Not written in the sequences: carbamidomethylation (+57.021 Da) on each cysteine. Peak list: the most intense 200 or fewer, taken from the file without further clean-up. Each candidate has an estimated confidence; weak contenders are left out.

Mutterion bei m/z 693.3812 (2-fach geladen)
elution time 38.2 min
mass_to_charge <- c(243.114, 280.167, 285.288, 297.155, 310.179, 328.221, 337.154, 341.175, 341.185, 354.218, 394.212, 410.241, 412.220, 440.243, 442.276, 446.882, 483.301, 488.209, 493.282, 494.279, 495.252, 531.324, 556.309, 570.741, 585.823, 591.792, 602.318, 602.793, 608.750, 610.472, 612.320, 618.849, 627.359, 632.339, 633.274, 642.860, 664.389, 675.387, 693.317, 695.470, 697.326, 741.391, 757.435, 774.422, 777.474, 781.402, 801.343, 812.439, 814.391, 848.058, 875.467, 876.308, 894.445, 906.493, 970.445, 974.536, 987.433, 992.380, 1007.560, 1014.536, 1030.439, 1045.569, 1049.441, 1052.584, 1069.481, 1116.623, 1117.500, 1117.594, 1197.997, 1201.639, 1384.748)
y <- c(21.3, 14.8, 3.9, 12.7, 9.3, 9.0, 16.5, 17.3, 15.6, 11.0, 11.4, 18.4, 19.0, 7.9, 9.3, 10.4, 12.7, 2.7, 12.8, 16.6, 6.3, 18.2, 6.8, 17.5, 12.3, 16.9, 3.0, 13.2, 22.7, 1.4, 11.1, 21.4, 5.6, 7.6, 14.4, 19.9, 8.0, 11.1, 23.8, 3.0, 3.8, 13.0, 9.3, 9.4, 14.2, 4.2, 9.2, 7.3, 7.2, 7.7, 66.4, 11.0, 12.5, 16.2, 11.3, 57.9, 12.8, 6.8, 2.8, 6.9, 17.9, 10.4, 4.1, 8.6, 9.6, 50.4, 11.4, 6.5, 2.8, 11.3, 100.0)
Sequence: TPAAAVTFANAPVR
Estimated confidence: 99%
PTMs: none; Precursor mass error: +1.1 ppm; Matched intensity: 35%; Bonds covered: 9 of 13; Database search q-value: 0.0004; Order not fixed by the main ion series: P2-A3, A11-R14
Labelled peaks: 442.276 [y4], 556.309 [y5], 627.359 [y6], 774.422 [y7], 875.467 [y8], 974.536 [y9], 1045.569 [y10], 1116.623 [y11], 642.860 [y13(2+)], 341.185 [b4], 412.220 [b5], 354.218 [y3-17], 585.823 [y12-17(2+)], 394.212 [b5-18], 493.282 [b6-18], 741.391 [b8-18], 812.439 [b9-18], 410.241 [int(PAAAV)]

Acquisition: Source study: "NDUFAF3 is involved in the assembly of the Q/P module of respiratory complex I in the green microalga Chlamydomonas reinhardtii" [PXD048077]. The sample was sourced from Chlamydomonas reinhardtii. Sample details: material: purified mitochondria; extract: immunoprecipitation eluate. For digestion, trypsin was used. Recorded on Q Exactive.